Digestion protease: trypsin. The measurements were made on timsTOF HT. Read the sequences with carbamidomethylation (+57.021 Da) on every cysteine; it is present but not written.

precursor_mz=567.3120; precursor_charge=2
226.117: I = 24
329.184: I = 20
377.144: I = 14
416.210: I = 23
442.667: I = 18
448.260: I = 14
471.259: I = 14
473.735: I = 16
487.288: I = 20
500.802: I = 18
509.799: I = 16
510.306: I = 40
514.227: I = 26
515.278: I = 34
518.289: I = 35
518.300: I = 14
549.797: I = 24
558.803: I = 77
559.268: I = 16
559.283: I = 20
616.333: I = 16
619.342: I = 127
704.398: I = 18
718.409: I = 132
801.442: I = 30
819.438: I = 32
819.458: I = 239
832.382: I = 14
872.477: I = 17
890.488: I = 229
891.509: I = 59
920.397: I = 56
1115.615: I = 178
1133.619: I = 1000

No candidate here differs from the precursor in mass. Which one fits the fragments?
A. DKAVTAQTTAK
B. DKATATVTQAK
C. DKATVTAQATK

C, peptide DKATVTAQATK. b and y ions that find a matching peak: 5 for A, 5 for B and 9 for C.

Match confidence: 0.99
Assignments: 1133.619 is precursor | 819.458 is y(8) | 890.488 is y(9) | 718.409 is y(7) | 619.342 is y(6) | 558.803 is precursor-NH3^2+ | 518.289 is y(5) | 515.278 is b(5) | 801.442 is y(8)-H2O | 226.117 is b(2)-H2O | 416.210 is b(4) | 487.288 is a(5) | 500.802 is y(10)-H2O^2+ | 872.477 is y(9)-H2O | 509.799 is y(10)^2+ | 616.333 is b(6)